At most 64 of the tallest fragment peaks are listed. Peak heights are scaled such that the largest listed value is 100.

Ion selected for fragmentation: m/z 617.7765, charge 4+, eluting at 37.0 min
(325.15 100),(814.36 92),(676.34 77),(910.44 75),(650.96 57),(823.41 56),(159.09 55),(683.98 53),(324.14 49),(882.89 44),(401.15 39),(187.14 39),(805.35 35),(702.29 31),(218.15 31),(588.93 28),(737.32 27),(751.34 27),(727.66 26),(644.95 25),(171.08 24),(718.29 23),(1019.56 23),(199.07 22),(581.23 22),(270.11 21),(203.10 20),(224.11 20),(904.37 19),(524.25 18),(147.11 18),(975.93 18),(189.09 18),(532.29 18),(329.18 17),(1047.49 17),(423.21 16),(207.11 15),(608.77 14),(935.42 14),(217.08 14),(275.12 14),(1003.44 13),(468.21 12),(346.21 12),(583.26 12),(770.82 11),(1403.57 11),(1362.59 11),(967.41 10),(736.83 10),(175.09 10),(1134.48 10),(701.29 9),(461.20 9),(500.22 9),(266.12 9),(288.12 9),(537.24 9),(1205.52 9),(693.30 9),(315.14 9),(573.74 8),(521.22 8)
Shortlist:
1. ESAMVWHHQEADHSFGSWQAK	near certain, 99%
Mods: none | Elemental formula: C109H150N32O33S | Calculated monoisotopic mass: 2467.0764 Da | Share of listed intensity explained: 69% | Neutral mass: 2467.077 Da | Order not fixed by the main ion series: E1-S2, H8-Q9, E10-D12, G16-S17
Peaks accounted for: 147.11 is y1, 218.15 is y2, 346.21 is y3, 532.29 is y4, 676.34 is y6, 823.41 is y7, 910.44 is y8, 1047.49 is y9, 524.25 is y9++, 1362.59 is y12, 814.36 is y14++, 882.89 is y15++, 588.93 is y15+++, 975.93 is y16++, 650.96 is y16+++, 683.98 is y17+++, 727.66 is y18+++, 751.34 is y19+++, 217.08 is b2, 288.12 is b3, 329.18 is y3-NH3, 608.77 is y11-NH3++, 736.83 is y13-H2O++, 737.32 is y13-NH3++, 199.07 is b2-H2O, 270.11 is b3-H2O, 401.15 is b4-H2O, 500.22 is b5-H2O, 1403.57 is b12-H2O, 702.29 is b12-H2O++, 770.82 is b13-H2O++, 189.09 is a2, 266.12 is int(HQ), 275.12 is int(HH), 315.14 is int(WQ), 324.14 is int(WH), 423.21 is int(VWH), 461.20 is int(WHH), 159.09 is W immonium

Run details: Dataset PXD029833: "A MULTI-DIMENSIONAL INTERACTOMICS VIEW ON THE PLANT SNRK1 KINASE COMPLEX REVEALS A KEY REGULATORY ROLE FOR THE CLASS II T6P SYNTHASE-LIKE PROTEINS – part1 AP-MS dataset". Derived from Arabidopsis thaliana. The protein sample was treated with trypsin for digestion.